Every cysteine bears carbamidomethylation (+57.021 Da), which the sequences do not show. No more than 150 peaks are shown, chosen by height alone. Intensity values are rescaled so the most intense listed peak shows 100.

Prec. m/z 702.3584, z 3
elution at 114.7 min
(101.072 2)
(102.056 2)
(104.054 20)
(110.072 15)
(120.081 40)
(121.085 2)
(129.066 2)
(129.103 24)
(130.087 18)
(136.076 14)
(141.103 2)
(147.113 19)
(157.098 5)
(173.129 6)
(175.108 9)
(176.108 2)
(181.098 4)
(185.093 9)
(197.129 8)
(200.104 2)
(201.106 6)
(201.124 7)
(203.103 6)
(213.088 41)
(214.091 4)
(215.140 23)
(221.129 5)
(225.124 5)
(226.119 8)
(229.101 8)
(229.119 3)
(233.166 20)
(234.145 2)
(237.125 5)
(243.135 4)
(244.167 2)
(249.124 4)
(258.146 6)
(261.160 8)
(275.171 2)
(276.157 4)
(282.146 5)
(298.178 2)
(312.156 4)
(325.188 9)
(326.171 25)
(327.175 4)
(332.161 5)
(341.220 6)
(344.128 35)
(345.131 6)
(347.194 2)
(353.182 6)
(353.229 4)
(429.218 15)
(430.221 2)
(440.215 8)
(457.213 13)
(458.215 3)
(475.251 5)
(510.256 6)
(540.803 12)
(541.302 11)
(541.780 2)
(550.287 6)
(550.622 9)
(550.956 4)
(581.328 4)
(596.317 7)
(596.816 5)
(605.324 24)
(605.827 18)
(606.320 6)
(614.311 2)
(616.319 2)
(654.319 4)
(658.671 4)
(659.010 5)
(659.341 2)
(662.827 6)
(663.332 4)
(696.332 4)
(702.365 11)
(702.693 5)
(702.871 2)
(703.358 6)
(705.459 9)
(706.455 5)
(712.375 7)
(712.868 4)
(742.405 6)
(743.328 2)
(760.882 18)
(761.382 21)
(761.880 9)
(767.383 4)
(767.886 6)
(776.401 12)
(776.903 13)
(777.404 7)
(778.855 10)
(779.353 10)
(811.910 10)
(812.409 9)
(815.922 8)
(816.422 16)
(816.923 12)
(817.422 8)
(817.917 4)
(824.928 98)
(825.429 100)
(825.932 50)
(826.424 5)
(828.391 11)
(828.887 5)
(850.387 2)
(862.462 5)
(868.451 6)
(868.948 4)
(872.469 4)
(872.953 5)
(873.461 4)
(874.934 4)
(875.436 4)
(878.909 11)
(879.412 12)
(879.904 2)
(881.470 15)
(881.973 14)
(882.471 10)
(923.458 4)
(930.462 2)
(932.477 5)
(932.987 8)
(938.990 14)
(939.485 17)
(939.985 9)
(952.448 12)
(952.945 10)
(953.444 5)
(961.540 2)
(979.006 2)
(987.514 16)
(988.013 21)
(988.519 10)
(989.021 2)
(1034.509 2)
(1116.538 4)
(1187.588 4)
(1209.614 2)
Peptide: MPDLPGAVDEPYDRRFVK
Estimated confidence: 99%
PTMs: none; Formula: C94H145N25O28S; Protein's organism: Homo sapiens
Fragment annotation: 147.113 = y1, 197.129 = y3++, 705.459 = y5, 353.229 = y5++, 540.803 = y8++, 605.324 = y9++, 712.375 = y11++, 776.401 = y13++, 824.928 = y14++, 881.470 = y15++, 938.990 = y16++, 987.514 = y17++, 229.101 = b2, 344.128 = b3, 457.213 = b4, 778.855 = b14++, 129.103 = y1-H2O, 130.087 = y1-NH3, 596.317 = y9-H2O++, 654.319 = y10-NH3++, 767.886 = y13-NH3++, 815.922 = y14-H2O++, 816.422 = y14-NH3++, 872.469 = y15-H2O++, 872.953 = y15-NH3++, 930.462 = y16-NH3++, 979.006 = y17-NH3++, 201.106 = a2, 429.218 = a4, 101.072 = int GA-CO, 129.066 = int GA, 185.093 = int PD-CO, 201.124 = int DL-CO, 213.088 = int PD, 226.119 = int PGA, 229.119 = int DL, 325.188 = int PGAV, 326.171 = int PDL, 440.215 = int PGAVD, 102.056 = imm. E, 104.054 = imm. M, 120.081 = imm. F, 136.076 = imm. Y, 121.085 = imm. F 13C, 214.091 = int PD 13C, 327.175 = int PDL 13C, 345.131 = b3 13C, 430.221 = a4 13C, 458.215 = b4 13C, 541.302 = y8++ 13C, 596.816 = y9-H2O++ 13C, 605.827 = y9++ 13C, 776.903 = y13++ 13C, 777.404 = y13++ 13C2, 779.353 = b14++ 13C, 816.923 = y14-NH3++ 13C, 817.422 = y14-NH3++ 13C2, 817.917 = y14-NH3++ 13C3, 825.429 = y14++ 13C, 825.932 = y14++ 13C2, 873.461 = y15-NH3++ 13C, 881.973 = y15++ 13C, 882.471 = y15++ 13C2, 939.485 = y16++ 13C, 939.985 = y16++ 13C2, 988.013 = y17++ 13C, 988.519 = y17++ 13C2, 989.021 = y17++ 13C3

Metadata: Sample species: Homo sapiens. Sample details: method: Q Exactive, LC-MS/MS. Digestion of the proteins employed trypsin. Fragmentation by HCD.